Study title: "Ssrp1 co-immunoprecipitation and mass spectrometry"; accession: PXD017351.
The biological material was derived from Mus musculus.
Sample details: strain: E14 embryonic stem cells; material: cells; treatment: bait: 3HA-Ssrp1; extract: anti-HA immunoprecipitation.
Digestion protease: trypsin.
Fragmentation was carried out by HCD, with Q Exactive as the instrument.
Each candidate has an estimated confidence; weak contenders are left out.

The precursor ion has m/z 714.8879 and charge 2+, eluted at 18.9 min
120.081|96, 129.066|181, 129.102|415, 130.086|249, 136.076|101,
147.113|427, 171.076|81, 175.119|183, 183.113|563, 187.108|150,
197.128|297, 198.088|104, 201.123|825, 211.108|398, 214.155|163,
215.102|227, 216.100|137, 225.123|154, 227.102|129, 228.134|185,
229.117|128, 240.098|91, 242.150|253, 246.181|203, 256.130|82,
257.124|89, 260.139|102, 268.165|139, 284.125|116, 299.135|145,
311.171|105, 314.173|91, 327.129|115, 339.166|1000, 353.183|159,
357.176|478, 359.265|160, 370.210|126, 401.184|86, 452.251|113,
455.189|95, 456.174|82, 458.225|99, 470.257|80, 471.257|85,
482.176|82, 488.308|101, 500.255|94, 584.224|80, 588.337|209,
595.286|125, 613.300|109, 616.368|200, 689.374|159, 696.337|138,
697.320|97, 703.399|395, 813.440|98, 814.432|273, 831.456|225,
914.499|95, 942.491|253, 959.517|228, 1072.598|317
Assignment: EVQLQQSGAELVK
Confidence: secure, 99%
Modified residues: none
Elemental formula: C61H105N17O22
Calculated monoisotopic mass: 1427.7620 Da
Mass error: -0.5 ppm
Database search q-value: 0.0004
Peak assignments:
120.081|96 ?, 129.066|181 internal GA, 129.102|415 y1-18, 130.086|249 y1-17, 136.076|101 ?,
147.113|427 y1, 171.076|81 ?, 175.119|183 ?, 183.113|563 ?, 187.108|150 ?,
197.128|297 ?, 198.088|104 internal QS-18, 201.123|825 a2, 211.108|398 b2-18, 214.155|163 internal QL-28,
215.102|227 ?, 216.100|137 internal QS, 225.123|154 ?, 227.102|129 ?, 228.134|185 internal VQ,
229.117|128 b2, 240.098|91 ?, 242.150|253 internal QL, 246.181|203 y2, 256.130|82 ?,
257.124|89 internal QQ, 260.139|102 ?, 268.165|139 ?, 284.125|116 ?, 299.135|145 ?,
311.171|105 ?, 314.173|91 internal AEL, 327.129|115 ?, 339.166|1000 b3-18, 353.183|159 ?,
357.176|478 b3, 359.265|160 y3, 370.210|126 internal QLQ, 401.184|86 ?, 452.251|113 b4-18,
455.189|95 ?, 456.174|82 ?, 458.225|99 ?, 470.257|80 b4, 471.257|85 y9-18(2+),
482.176|82 ?, 488.308|101 y4, 500.255|94 ?, 584.224|80 ?, 588.337|209 ?,
595.286|125 ?, 613.300|109 ?, 616.368|200 y6, 689.374|159 ?, 696.337|138 ?,
697.320|97 ?, 703.399|395 y7, 813.440|98 y8-18, 814.432|273 y8-17, 831.456|225 y8,
914.499|95 ?, 942.491|253 y9-17, 959.517|228 y9, 1072.598|317 y10